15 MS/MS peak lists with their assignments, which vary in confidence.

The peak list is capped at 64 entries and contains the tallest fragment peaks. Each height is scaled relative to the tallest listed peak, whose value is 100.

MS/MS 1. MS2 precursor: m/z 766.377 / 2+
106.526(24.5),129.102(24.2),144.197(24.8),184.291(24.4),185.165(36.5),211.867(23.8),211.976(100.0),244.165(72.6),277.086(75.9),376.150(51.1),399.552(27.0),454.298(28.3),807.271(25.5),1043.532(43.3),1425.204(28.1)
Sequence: M[+15.9949]EVLGGC[+71.0371]ETAPLPK
Probability: 0.90
Precursor neutral mass: 1530.739 Da
Explained peaks: 244.165 y2+, 454.298 y4+, 1043.532 y10+, 277.086 b2+, 376.150 b3+, 129.102 y1-H2O+

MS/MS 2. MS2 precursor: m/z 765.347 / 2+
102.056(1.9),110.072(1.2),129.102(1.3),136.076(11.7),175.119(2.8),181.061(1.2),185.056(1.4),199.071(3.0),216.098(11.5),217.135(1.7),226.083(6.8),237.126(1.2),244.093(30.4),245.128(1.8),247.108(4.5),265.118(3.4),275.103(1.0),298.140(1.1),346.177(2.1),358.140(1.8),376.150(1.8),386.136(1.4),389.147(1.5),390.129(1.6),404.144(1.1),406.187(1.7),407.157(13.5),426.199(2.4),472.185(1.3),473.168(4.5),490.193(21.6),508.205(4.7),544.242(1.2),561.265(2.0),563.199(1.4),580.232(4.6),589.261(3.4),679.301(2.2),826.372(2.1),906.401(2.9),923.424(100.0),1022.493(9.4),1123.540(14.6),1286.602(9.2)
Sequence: NEYTVPFVC[+71.0371]GC[+71.0371]R
Probability: 0.90
Precursor neutral mass: 1528.679 Da
Explained peaks: 175.119 y1+, 406.187 y3+, 580.232 y4+, 679.301 y5+, 826.372 y6+, 923.424 y7+, 1022.493 y8+, 1123.540 y9+, 1286.602 y10+, 244.093 b2+, 407.157 b3+, 508.205 b4+, 906.401 y7-NH3+, 226.083 b2-H2O+, 389.147 b3-H2O+, 390.129 b3-NH3+, 490.193 b4-H2O+, 589.261 b5-H2O+, 216.098 a2+, 217.135 int(PF-CO), 245.128 int(PF), 247.108 int(YT-H2O), 265.118 int(YT), 102.056 Imm-E, 136.076 Imm-Y

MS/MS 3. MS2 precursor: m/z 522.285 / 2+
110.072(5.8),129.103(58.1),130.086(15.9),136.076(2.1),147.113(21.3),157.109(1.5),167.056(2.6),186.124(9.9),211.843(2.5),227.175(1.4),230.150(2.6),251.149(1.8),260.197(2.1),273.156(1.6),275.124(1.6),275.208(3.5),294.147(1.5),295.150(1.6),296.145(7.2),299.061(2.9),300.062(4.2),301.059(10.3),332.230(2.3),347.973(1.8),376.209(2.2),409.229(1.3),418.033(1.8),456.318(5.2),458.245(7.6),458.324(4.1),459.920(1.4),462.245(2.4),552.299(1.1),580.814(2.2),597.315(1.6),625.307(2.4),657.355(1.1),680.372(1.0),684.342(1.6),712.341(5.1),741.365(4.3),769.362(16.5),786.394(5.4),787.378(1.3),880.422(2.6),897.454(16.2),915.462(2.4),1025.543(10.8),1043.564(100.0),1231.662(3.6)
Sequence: RFASYSGKK
Probability: 0.99
PTMs: none
Precursor neutral mass: 1042.555 Da
Explained peaks: 147.113 y1+, 275.208 y2+, 332.230 y3+, 462.245 b4+, 625.307 b5+, 712.341 b6+, 769.362 b7+, 897.454 b8+, 129.103 y1-H2O+, 130.086 y1-NH3+, 880.422 b8-NH3+, 597.315 a5+, 684.342 a6+, 741.365 a7+, 1043.564 parent+, 273.156 int(SGK), 136.076 Imm-Y

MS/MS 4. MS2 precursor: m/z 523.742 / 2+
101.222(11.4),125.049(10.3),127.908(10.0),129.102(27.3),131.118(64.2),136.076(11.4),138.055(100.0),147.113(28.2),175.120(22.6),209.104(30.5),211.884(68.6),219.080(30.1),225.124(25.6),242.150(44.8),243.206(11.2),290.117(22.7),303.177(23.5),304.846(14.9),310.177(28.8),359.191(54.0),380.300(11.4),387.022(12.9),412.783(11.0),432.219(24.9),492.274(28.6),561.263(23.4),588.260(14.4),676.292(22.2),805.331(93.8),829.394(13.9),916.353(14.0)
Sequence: LQEDEEAGR
Probability: 0.99
PTMs: none
Precursor neutral mass: 1045.469 Da
Explained peaks: 175.120 y1+, 303.177 y3+, 432.219 y4+, 561.263 y5+, 676.292 y6+, 805.331 y7+, 242.150 b2+, 916.353 y8-NH3+, 225.124 b2-NH3+

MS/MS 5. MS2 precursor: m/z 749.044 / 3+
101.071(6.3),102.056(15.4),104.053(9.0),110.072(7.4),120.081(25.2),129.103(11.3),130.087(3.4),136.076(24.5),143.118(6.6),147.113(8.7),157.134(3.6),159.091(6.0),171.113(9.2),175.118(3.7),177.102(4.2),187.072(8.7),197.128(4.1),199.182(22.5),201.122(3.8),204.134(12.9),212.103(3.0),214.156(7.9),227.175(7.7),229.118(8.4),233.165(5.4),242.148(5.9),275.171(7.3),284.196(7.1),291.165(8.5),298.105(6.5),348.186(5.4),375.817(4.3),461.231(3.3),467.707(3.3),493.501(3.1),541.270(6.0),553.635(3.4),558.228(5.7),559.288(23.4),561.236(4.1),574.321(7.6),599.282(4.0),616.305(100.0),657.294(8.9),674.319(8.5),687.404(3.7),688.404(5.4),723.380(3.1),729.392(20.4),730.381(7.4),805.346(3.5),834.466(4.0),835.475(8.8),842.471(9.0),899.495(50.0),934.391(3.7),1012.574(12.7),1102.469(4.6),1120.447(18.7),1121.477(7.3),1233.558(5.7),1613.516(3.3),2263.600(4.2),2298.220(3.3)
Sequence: QISMDVMEGEIIGLLGPNGSGK
Probability: 0.99
PTMs: none
Precursor neutral mass: 2244.110 Da
Explained peaks: 147.113 y1+, 204.134 y2+, 291.165 y3+, 348.186 y4+, 559.288 y6+, 616.305 y7+, 729.392 y8+, 842.471 y9+, 899.495 y10+, 1012.574 y11+, 242.148 b2+, 674.319 b6+, 805.346 b7+, 934.391 b8+, 1120.447 b10+, 1233.558 b11+, 129.103 y1-H2O+, 130.087 y1-NH3+, 541.270 y6-H2O+, 599.282 y7-NH3+, 558.228 b5-NH3+, 657.294 b6-NH3+, 1102.469 b10-H2O+, 101.071 a1+, 214.156 a2+, 143.118 int(IG-CO), 171.113 int(IG), 187.072 int(EG), 199.182 int(II-CO), 201.122 int(IS), 212.103 int(PN), 227.175 int(II), 284.196 int(IIG), 102.056 Imm-E, 104.053 Imm-M

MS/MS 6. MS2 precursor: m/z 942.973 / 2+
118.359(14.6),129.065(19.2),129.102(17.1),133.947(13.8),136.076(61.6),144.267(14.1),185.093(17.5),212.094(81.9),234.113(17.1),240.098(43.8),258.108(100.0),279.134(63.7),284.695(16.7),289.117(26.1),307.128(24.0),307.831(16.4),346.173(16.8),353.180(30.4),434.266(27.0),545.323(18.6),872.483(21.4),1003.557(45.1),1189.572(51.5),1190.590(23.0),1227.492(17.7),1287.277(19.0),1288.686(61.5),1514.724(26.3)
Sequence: EQLPDIGEMITTANGPAK
Probability: 0.60
Precursor neutral mass: 1883.931 Da
Explained peaks: 872.483 y9+, 1189.572 y12+, 1514.724 y15+, 258.108 b2+, 129.102 y1-H2O+, 240.098 b2-H2O+, 353.180 b3-H2O+

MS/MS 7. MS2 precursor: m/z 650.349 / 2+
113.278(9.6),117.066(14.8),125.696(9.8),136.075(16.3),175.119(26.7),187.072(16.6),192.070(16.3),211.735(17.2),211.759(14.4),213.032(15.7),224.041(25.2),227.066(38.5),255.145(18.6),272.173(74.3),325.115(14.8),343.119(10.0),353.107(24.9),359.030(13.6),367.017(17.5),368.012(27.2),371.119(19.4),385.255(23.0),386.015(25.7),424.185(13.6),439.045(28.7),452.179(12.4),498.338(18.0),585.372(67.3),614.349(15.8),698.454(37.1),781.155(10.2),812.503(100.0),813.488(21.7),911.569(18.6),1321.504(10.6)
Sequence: EDGSVNLSLLPR
Probability: 0.99
PTMs: none
Precursor neutral mass: 1298.683 Da
Explained peaks: 175.119 y1+, 272.173 y2+, 385.255 y3+, 498.338 y4+, 585.372 y5+, 698.454 y6+, 812.503 y7+, 911.569 y8+, 255.145 y2-NH3+, 227.066 b2-H2O+, 371.119 b4-H2O+

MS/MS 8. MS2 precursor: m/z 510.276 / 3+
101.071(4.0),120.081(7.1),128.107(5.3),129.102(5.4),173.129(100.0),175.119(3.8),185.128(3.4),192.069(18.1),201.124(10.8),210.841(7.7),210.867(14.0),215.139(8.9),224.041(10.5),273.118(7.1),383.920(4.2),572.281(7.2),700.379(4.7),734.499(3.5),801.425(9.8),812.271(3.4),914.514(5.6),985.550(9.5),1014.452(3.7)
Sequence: TVTNGAALTAYYRK
Probability: 0.90
PTMs: none
Precursor neutral mass: 1527.806 Da
Explained peaks: 700.379 y5+, 801.425 y6+, 914.514 y7+, 985.550 y8+, 201.124 b2+, 129.102 y1-H2O+, 173.129 a2+, 185.128 int(AL), 215.139 int(LT), 273.118 int(TNG)

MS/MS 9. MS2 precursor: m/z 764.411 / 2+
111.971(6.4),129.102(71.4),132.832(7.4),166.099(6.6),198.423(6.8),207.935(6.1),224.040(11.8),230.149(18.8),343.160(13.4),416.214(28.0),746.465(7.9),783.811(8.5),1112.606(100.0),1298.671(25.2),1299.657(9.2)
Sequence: TKGEPGTGNIVEAVR
Probability: 0.60
Precursor neutral mass: 1526.807 Da
Explained peaks: 1112.606 y11+, 1298.671 y13+, 230.149 b2+, 416.214 b4+

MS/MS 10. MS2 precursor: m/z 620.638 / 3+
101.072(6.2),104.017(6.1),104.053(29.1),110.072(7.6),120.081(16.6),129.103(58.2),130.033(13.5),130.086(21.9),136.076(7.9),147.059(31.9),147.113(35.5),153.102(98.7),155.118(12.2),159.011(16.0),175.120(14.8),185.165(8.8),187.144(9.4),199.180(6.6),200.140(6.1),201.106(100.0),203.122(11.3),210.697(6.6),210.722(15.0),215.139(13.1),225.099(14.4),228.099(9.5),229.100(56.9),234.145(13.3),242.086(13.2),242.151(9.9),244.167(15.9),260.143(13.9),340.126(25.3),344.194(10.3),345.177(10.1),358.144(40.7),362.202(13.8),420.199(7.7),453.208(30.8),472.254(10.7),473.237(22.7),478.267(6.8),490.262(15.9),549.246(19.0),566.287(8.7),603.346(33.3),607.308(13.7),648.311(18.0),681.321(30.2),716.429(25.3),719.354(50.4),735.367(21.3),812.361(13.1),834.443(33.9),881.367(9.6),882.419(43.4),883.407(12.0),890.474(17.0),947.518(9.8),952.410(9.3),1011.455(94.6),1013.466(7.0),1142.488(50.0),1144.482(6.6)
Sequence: SHDIIDMSAC[+71.0371]LIQQSK
Probability: 0.90
Precursor neutral mass: 1858.892 Da
Explained peaks: 147.113 y1+, 234.145 y2+, 362.202 y3+, 490.262 y4+, 603.346 y5+, 716.429 y6+, 890.474 y7+, 225.099 b2+, 340.126 b3+, 453.208 b4+, 566.287 b5+, 681.321 b6+, 812.361 b7+, 1144.482 b10+, 129.103 y1-H2O+, 130.086 y1-NH3+, 344.194 y3-H2O+, 345.177 y3-NH3+, 472.254 y4-H2O+, 473.237 y4-NH3+, 952.410 b9-H2O+, 101.072 Imm-Q, 104.053 Imm-M, 110.072 Imm-H

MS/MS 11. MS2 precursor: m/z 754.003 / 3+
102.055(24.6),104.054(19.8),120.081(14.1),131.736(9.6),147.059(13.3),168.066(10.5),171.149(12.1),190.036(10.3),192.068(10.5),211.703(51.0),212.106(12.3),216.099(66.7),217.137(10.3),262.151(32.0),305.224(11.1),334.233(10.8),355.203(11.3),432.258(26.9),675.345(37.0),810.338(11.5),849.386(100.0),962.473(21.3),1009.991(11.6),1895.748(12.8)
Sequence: FGDYQAQVEEMLC[+71.0371]NEGISR
Probability: 0.90
Precursor neutral mass: 2258.987 Da
Explained peaks: 262.151 y2+, 432.258 y4+, 675.345 y6+, 849.386 y7+, 962.473 y8+, 810.338 b7+, 102.055 Imm-E, 104.054 Imm-M, 120.081 Imm-F

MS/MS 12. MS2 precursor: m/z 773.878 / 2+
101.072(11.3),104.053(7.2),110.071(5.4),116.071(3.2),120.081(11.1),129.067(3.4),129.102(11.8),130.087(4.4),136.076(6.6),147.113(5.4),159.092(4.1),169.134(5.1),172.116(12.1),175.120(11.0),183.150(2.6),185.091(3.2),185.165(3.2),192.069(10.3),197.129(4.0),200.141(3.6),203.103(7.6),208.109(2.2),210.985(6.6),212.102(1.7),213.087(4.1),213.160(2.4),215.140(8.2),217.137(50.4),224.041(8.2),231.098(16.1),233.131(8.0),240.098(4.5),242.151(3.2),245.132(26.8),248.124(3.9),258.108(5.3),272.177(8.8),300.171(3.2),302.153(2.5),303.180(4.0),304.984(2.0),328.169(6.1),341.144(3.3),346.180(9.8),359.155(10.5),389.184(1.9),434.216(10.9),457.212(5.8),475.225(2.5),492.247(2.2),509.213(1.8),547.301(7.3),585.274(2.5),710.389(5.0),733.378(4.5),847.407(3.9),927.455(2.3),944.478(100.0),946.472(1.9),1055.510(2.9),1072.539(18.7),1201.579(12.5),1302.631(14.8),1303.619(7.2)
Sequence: MLTEQPNWLMQR
Probability: 0.99
PTMs: none
Precursor neutral mass: 1545.741 Da
Explained peaks: 175.120 y1+, 303.180 y2+, 434.216 y3+, 547.301 y4+, 733.378 y5+, 944.478 y7+, 1072.539 y8+, 1201.579 y9+, 1302.631 y10+, 245.132 b2+, 346.180 b3+, 475.225 b4+, 927.455 y7-NH3+, 1055.510 y8-NH3+, 328.169 b3-H2O+, 457.212 b4-H2O+, 585.274 b5-H2O+, 217.137 a2+, 197.129 int(LT-H2O), 203.103 int(TE-CO), 212.102 int(PN), 213.087 int(TE-H2O), 215.140 int(LT), 231.098 int(TE), 240.098 int(EQ-H2O), 258.108 int(EQ), 272.177 int(WL-CO), 300.171 int(WL), 341.144 int(TEQ-H2O), 359.155 int(TEQ), 101.072 Imm-Q, 104.053 Imm-M, 159.092 Imm-W

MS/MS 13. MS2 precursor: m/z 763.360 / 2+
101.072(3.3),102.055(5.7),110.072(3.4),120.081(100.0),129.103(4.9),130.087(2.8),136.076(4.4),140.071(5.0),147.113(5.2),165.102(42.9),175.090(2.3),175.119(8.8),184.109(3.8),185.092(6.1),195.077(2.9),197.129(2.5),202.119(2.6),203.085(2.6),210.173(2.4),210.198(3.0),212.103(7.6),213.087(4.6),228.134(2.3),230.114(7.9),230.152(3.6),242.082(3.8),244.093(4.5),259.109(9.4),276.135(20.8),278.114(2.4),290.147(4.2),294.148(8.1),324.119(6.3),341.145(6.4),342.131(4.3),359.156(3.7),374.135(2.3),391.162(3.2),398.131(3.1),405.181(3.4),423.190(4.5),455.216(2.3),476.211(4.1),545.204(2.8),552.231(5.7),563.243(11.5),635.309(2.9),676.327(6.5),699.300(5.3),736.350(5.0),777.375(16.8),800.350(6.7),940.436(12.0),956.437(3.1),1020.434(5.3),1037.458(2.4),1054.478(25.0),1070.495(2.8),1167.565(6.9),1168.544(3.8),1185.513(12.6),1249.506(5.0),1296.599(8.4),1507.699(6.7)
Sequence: QTEINYTLSGEDR
Probability: 0.99
PTMs: none
Precursor neutral mass: 1524.705 Da
Explained peaks: 175.119 y1+, 290.147 y2+, 476.211 y4+, 563.243 y5+, 676.327 y6+, 777.375 y7+, 940.436 y8+, 1054.478 y9+, 1167.565 y10+, 1296.599 y11+, 230.114 b2+, 359.156 b3+, 1037.458 y9-NH3+, 212.103 b2-H2O+, 213.087 b2-NH3+, 341.145 b3-H2O+, 342.131 b3-NH3+, 455.216 b4-NH3+, 101.072 a1+, 202.119 a2+, 102.055 Imm-E, 136.076 Imm-Y

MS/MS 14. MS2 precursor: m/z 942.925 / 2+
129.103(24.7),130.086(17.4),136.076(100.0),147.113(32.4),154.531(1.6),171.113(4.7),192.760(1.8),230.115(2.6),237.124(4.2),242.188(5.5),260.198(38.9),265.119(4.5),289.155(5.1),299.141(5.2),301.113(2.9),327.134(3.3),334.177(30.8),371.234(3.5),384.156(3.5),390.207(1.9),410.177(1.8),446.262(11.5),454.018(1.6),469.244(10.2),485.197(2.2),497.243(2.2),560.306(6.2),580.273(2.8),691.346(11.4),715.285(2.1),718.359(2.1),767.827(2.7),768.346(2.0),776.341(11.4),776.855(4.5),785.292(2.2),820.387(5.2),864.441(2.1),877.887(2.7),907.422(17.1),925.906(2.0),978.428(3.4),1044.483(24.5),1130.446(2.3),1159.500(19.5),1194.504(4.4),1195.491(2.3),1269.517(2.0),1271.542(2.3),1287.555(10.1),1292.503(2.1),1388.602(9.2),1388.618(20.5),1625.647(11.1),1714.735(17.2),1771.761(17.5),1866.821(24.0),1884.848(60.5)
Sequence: IGYYTQDHSEMNGELK
Probability: 0.99
PTMs: none
Precursor neutral mass: 1883.835 Da
Explained peaks: 147.113 y1+, 260.198 y2+, 446.262 y4+, 560.306 y5+, 691.346 y6+, 820.387 y7+, 907.422 y8+, 1044.483 y9+, 1159.500 y10+, 1287.555 y11+, 1388.618 y12+, 776.341 y13++, 1714.735 y14+, 1771.761 y15+, 171.113 b2+, 334.177 b3+, 497.243 b4+, 978.428 b8+, 1194.504 b10+, 1625.647 b14+, 129.103 y1-H2O+, 130.086 y1-NH3+, 242.188 y2-H2O+, 371.234 y3-H2O+, 767.827 y13-NH3++, 580.273 b5-H2O+, 469.244 a4+, 1884.848 parent+, 230.115 int(TQ), 237.124 int(YT-CO), 265.119 int(YT), 299.141 int(YY-CO), 301.113 int(NGE), 327.134 int(YY), 384.156 int(GYY), 136.076 Imm-Y

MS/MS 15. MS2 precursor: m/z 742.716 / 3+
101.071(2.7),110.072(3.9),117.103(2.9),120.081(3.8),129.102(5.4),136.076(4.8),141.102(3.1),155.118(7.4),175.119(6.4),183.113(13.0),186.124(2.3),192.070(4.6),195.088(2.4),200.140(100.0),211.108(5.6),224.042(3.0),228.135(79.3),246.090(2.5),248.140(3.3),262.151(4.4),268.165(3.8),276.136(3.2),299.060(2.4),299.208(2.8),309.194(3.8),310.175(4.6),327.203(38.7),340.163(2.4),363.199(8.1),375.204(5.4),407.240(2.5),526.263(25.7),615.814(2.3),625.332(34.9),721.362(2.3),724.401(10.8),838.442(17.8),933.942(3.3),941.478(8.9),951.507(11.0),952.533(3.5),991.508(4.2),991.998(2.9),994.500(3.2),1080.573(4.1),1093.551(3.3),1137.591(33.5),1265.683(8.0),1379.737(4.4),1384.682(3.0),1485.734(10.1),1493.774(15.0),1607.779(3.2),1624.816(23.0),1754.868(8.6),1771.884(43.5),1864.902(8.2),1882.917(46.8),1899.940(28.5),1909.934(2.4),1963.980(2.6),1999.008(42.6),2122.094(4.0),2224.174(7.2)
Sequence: NLVQFMNNKGELNVVYTSR
Probability: 0.99
PTMs: none
Precursor neutral mass: 2225.126 Da
Explained peaks: 175.119 y1+, 262.151 y2+, 363.199 y3+, 526.263 y4+, 625.332 y5+, 724.401 y6+, 838.442 y7+, 1080.573 y9+, 1137.591 y10+, 1265.683 y11+, 1379.737 y12+, 1493.774 y13+, 1624.816 y14+, 1771.884 y15+, 1899.940 y16+, 1999.008 y17+, 228.135 b2+, 327.203 b3+, 1607.779 y14-NH3+, 1754.868 y15-NH3+, 1882.917 y16-NH3+, 941.478 y16-H2O++, 211.108 b2-NH3+, 309.194 b3-H2O+, 310.175 b3-NH3+, 200.140 a2+, 299.208 a3+, 186.124 int(KG), 246.090 int(MN), 248.140 int(QF-CO), 276.136 int(QF), 375.204 int(VQF), 101.071 Imm-Q, 120.081 Imm-F, 136.076 Imm-Y

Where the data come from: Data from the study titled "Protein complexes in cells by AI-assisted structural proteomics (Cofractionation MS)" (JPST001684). The biological source of the sample is Bacillus subtilis subsp. subtilis str. 168. The proteins had been digested by trypsin. Acquired on Q Exactive.